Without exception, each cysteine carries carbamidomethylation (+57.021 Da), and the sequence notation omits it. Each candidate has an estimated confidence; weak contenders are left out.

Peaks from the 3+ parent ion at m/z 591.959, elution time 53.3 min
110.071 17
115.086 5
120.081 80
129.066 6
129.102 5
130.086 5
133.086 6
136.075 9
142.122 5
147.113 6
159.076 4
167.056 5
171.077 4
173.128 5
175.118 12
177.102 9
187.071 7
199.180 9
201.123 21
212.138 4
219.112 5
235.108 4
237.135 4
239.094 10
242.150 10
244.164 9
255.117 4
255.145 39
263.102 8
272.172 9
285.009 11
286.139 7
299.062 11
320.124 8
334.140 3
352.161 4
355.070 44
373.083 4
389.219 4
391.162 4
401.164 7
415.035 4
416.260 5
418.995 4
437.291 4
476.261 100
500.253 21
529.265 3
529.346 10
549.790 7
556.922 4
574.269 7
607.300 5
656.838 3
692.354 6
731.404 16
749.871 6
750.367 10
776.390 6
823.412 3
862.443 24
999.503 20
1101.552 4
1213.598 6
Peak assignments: y1 at 175.118, y4 at 416.260, y5 at 529.346, y7 at 731.404, y8 at 862.443, y9 at 999.503, y9++ at 500.253, y10++ at 549.790, y11 at 1213.598, y11++ at 607.300, y12++ at 656.838, y13++ at 692.354, y14++ at 749.871, y15++ at 823.412, b2 at 129.066, b4 at 391.162, LAG internal at 242.150, DAV internal at 286.139, GFD internal at 320.124, FDA internal at 334.140, DVH internal at 352.161, DAVD internal at 401.164, H immonium at 110.071, F immonium at 120.081, y14++ isotope at 750.367
Hits:
* AGFDAVDVHMSDLLAGR (confidence 99%)
Molecular formula: C76H120N22O25S
Calculated mass: 1772.8516 Da
Backbone bonds with an ion: 12 of 16
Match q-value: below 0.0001
Order not fixed by the main ion series: A1-G2, S11-D12, L14-G16

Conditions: Enzymatic digestion was performed using trypsin. Precursors were fragmented using HCD; instrument: Q Exactive.